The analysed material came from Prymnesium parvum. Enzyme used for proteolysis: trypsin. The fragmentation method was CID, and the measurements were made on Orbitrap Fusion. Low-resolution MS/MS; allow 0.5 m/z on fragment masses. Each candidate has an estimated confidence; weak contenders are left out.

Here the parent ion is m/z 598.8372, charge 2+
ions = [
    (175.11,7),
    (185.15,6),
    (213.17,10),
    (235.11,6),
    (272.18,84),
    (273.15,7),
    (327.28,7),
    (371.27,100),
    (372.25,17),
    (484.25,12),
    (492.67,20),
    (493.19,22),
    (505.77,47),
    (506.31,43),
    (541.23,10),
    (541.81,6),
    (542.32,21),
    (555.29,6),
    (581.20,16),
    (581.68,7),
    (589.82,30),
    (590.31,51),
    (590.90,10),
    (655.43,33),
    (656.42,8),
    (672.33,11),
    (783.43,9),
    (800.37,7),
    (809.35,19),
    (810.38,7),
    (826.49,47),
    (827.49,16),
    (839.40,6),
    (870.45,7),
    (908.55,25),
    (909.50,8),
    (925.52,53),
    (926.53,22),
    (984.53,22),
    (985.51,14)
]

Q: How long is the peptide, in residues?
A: It contains 11 residues.

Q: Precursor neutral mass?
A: Multiplying (m/z − 1.00728) by 2 gives a neutral mass of 1195.660 Da.

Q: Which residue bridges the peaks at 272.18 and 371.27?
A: A gap of 99.09 fits valine (V), residue mass 99.07.

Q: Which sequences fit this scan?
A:
* VINSQGNIVPR | 0.99

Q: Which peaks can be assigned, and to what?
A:
175.11 → y(1)
185.15 → a(2)
213.17 → b(2)
272.18 → y(2)
327.28 → b(3)
371.27 → y(3)
372.25 → y(3) M+1
484.25 → y(4)
492.67 → y(9)²⁺
542.32 → b(5)
590.31 → p-H2O²⁺
655.43 → y(6)
656.42 → y(6) M+1
783.43 → y(7)
809.35 → b(8)-NH3
810.38 → b(8)-NH3 M+1
826.49 → b(8)
827.49 → b(8) M+1
870.45 → y(8)
908.55 → b(9)-NH3
909.50 → b(9)-NH3 M+1
925.52 → b(9)
926.53 → b(9) M+1
984.53 → y(9)
985.51 → y(9) M+1